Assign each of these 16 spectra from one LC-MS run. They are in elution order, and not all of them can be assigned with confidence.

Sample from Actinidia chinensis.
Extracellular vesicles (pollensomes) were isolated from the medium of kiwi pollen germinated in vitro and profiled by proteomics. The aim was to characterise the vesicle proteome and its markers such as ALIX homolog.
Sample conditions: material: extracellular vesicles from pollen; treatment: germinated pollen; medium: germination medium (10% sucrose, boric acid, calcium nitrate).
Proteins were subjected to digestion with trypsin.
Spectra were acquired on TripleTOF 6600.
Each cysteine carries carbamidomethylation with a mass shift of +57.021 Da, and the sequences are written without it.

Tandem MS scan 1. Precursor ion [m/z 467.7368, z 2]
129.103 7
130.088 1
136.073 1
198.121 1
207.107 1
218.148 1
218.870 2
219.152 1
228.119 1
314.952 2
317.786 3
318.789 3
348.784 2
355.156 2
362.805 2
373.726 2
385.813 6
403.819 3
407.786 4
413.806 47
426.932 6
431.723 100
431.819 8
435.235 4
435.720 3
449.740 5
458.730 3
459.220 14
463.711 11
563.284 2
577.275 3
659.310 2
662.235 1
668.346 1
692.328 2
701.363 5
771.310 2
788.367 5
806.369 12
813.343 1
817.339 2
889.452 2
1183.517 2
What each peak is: 129.103 = y1-H2O | 130.088 = y1-NH3 | 458.730 = prec-H2O²⁺ | 459.220 = prec-NH3²⁺ | 563.284 = y4 | 659.310 = b5 | 692.328 = y5 | 788.367 = b6 | 806.369 = y6
Putative peptide: KNEWTEK
Confidence in the match: 90%
Competing matches: none
Modified residues: none
Calculated mass: 933.4556 Da
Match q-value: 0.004
Residues whose order the peaks leave open: W4-T5

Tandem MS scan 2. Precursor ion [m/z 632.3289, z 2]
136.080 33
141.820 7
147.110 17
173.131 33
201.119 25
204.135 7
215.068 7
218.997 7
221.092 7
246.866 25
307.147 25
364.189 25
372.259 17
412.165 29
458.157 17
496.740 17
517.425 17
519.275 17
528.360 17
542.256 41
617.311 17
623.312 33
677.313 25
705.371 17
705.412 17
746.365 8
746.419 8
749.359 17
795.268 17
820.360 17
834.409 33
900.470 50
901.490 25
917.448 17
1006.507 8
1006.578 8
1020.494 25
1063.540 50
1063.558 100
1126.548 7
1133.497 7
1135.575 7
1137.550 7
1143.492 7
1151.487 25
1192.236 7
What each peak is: 147.110 = y1 | 173.131 = a2 | 364.189 = b3 | 372.259 = y3 | 900.470 = y9 | 1020.494 = b10 | 1063.540 = y10
Putative peptide: TVYGGGIEDKPK
Confidence in the match: 65%
Competing matches: none

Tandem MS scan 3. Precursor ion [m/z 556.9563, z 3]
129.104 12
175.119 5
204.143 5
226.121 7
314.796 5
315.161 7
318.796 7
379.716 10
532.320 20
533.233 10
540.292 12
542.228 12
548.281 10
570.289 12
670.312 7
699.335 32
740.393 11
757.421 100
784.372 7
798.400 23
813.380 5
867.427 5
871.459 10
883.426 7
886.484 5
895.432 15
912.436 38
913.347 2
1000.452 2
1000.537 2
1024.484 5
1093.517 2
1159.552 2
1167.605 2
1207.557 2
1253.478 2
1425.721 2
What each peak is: 129.104 = y1-H2O | 226.121 = internal PQ | 315.161 = y3-NH3 | 570.289 = b6 | 699.335 = b7 | 740.393 = y7-NH3 | 757.421 = y7 | 798.400 = b8 | 871.459 = y8 | 895.432 = b9-NH3 | 912.436 = b9 | 1207.557 = b12-NH3 | 1425.721 = y14-H2O
Putative peptide: KPGSAEEVNPQSLQGK
Confidence in the match: 90%
Competing matches: none
Modified residues: none
Calculated mass: 1667.8479 Da
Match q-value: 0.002
Residues whose order the peaks leave open: K1-E6, P10-K16

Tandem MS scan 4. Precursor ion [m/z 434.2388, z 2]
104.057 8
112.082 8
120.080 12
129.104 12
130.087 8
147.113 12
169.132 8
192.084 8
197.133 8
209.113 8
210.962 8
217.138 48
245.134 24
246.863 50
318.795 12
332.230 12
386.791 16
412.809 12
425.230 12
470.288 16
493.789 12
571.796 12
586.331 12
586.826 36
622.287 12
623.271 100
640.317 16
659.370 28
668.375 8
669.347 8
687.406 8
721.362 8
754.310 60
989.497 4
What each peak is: -
Putative peptide: unassigned

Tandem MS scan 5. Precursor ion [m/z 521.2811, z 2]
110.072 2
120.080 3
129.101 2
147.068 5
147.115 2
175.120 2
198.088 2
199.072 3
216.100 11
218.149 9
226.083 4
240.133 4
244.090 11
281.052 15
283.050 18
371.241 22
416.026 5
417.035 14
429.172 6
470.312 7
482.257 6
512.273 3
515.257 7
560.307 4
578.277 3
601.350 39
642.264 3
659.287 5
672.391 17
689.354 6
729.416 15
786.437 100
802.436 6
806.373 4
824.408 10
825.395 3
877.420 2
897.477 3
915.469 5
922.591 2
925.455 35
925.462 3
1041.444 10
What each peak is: 147.115 = y1 | 240.133 = b2 | 482.257 = b4 | 512.273 = prec-H2O²⁺ | 560.307 = y5 | 689.354 = y6 | 802.436 = y7
Putative peptide: (-17.03)-QKLEEGQVK
Confidence in the match: 50%
Competing matches: none

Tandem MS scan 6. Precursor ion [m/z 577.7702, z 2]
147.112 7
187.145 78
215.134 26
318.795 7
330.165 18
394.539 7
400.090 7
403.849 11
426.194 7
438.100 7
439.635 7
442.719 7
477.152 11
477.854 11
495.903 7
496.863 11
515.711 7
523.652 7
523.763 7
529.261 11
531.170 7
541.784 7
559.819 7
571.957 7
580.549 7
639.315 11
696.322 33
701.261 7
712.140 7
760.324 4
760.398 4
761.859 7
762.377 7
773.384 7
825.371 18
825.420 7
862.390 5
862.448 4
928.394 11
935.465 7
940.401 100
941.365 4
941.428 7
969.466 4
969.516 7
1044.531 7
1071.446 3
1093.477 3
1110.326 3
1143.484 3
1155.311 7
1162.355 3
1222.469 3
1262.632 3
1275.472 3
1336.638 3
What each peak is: 187.145 = a2 | 330.165 = b3 | 639.315 = y5 | 696.322 = y6 | 825.371 = y7 | 940.401 = y8
Putative peptide: TLDEGSTFER
Confidence in the match: 85%
Competing matches: none
Modified residues: none
Calculated mass: 1153.5251 Da
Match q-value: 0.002
Residues whose order the peaks leave open: T1-L2, S6-R10

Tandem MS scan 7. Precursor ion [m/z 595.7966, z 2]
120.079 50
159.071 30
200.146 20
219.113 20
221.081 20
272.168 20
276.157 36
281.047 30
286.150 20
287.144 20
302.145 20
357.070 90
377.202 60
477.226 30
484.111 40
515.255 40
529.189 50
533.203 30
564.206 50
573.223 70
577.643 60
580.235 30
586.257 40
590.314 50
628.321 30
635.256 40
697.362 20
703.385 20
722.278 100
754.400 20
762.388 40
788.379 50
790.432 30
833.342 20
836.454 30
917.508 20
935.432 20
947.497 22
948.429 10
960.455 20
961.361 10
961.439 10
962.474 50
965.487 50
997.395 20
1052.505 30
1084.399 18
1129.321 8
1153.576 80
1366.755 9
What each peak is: -
Putative peptide: not identified

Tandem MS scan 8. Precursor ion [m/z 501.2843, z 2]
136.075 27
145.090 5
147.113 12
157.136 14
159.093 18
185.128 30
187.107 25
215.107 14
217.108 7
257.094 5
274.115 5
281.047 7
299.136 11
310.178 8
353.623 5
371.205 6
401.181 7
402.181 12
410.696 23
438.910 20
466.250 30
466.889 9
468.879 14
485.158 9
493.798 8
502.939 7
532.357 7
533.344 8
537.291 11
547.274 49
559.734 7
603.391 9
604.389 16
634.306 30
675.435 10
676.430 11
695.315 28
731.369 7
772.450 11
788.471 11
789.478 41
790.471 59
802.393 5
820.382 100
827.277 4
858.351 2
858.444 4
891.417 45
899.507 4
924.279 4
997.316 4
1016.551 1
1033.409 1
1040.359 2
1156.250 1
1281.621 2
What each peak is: -
Putative peptide: not identified

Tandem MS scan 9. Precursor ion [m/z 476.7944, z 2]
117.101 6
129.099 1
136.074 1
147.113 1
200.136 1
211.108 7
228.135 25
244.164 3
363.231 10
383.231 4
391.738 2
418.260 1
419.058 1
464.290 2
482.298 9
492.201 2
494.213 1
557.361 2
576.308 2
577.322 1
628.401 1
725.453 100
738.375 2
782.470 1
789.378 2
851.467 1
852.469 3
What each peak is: 147.113 = y1 | 200.136 = a2 | 211.108 = b2-NH3 | 228.135 = b2 | 244.164 = y2 | 363.231 = y7²⁺ | 418.260 = y8-H2O²⁺ | 482.298 = internal PATLV | 557.361 = y5 | 628.401 = y6 | 725.453 = y7
Putative peptide: VQPATLVPK
Confidence in the match: 90%
Competing matches: none
Modified residues: none
Calculated mass: 951.5753 Da
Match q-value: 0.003
Residues whose order the peaks leave open: V1-Q2, T5-V7

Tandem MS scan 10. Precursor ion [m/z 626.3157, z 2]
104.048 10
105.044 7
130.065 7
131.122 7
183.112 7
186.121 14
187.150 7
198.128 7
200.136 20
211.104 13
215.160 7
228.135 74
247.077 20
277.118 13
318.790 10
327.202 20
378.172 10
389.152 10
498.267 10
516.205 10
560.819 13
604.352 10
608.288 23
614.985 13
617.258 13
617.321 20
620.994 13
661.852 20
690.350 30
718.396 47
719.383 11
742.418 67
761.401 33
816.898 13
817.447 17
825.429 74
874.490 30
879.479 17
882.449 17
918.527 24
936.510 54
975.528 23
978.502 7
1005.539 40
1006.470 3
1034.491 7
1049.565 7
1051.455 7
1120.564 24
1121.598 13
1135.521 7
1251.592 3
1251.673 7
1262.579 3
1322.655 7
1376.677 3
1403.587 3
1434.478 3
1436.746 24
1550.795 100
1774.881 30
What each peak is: 277.118 = b2 | 378.172 = b3 | 617.321 = prec-H2O²⁺ | 690.350 = y6 | 761.401 = y7 | 874.490 = y8 | 975.528 = y9
Putative peptide: FETIAPNGFQK
Confidence in the match: 25%
Competing matches: none

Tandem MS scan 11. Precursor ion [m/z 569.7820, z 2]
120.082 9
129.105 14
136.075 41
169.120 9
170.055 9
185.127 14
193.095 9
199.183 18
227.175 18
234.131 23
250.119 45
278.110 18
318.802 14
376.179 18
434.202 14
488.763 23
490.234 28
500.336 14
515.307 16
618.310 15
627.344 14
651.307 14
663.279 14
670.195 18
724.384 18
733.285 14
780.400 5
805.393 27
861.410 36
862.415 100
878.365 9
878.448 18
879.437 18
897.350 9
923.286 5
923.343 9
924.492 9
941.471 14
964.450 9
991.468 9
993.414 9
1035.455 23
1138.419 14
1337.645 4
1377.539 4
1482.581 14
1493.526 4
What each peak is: -
Putative peptide: unidentified

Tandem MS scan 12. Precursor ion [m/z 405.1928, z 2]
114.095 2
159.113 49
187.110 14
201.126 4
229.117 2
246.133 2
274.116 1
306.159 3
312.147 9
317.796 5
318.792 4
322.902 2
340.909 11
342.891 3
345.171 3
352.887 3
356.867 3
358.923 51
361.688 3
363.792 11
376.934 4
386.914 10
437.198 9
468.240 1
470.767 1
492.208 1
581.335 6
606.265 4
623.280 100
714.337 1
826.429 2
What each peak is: -
Putative peptide: unknown

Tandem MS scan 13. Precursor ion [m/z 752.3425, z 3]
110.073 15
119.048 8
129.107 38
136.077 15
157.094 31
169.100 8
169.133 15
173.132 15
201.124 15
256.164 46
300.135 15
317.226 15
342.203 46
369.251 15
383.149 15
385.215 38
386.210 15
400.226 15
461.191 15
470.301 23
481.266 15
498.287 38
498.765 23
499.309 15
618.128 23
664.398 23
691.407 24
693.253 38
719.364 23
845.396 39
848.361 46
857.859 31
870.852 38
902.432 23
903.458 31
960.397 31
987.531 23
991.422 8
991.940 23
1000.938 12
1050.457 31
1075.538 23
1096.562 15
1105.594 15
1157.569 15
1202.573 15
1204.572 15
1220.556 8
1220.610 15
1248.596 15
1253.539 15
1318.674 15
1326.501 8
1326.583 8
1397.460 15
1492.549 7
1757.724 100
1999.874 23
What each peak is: -
Putative peptide: none found

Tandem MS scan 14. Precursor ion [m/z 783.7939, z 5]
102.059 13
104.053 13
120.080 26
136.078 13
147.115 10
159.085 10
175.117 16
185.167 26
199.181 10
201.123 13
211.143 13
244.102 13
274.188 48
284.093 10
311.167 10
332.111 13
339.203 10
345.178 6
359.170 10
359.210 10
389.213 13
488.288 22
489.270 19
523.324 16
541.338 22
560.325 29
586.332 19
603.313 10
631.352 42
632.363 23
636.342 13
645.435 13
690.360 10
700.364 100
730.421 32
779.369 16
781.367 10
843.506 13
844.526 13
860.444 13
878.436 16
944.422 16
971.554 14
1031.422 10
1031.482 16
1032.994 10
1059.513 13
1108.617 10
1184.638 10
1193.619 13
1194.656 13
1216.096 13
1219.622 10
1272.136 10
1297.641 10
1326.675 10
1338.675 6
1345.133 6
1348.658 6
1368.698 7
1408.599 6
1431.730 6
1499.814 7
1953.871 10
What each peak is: -
Putative peptide: not identified

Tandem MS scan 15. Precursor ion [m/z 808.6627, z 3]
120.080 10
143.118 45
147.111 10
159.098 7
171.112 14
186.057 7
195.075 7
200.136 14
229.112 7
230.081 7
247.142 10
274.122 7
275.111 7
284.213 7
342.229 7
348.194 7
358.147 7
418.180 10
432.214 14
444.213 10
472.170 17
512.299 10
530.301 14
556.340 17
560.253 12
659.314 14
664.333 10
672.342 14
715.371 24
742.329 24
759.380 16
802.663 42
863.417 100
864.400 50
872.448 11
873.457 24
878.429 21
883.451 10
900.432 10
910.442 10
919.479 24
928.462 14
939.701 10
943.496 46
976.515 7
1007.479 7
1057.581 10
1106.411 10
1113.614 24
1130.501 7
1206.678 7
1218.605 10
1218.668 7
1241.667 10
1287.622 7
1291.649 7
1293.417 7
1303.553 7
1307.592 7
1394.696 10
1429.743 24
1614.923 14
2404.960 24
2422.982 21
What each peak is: -
Putative peptide: unassigned

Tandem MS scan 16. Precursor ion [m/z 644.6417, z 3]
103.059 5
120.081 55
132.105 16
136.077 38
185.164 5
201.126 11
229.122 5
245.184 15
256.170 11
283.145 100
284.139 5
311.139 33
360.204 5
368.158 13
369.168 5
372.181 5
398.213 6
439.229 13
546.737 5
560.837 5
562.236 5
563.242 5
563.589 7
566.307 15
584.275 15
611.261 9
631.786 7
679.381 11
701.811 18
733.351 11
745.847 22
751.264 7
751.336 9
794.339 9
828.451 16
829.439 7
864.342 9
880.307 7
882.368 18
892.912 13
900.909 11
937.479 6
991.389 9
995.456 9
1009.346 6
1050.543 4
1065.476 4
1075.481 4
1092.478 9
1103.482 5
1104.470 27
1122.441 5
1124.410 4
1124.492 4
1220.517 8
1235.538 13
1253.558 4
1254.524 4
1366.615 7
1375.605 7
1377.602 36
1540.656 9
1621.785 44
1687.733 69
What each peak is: 120.081 = immonium F | 701.811 = y11²⁺ | 882.368 = y7 | 937.479 = b7 | 995.456 = y8 | 1124.492 = y9
Putative peptide: CLKKFMEIACTNCTR
Confidence in the match: 30%
Competing matches: none